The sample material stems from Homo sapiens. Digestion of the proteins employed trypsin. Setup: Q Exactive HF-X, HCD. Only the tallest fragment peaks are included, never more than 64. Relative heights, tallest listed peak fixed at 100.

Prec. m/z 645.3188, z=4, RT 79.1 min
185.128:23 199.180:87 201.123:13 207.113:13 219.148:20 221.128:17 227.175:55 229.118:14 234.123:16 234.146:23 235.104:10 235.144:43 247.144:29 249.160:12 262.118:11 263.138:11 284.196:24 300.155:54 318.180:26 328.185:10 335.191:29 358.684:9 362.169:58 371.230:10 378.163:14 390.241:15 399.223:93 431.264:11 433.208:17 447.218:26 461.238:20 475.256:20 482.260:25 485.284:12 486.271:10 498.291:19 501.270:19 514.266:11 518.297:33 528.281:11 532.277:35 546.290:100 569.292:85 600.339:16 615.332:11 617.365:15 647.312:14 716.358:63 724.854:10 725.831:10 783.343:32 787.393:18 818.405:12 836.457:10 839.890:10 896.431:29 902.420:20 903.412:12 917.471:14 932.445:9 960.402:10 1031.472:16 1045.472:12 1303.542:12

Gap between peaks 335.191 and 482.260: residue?
Observed difference: 147.069. Matching residue: phenylalanine (F). Residue mass: 147.068.

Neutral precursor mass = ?
First m/z − 1.00728, then × 4: 2577.246 Da.

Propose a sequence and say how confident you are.
ILYVDLDLHHGDGVEDAFSFTSK
Confidence in the match: near certain

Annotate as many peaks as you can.
199.180  a2
227.175  b2
234.146  y2
328.185  int(VDL)
335.191  y3
358.684  y6++
378.163  int(YVD)
390.241  b3
482.260  y4
569.292  y5
716.358  y6
724.854  b13++
787.393  y7
896.431  b16++
902.420  y8
1031.472  y9
1045.472  y19++

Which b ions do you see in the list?
b2, b3, b13 and b16.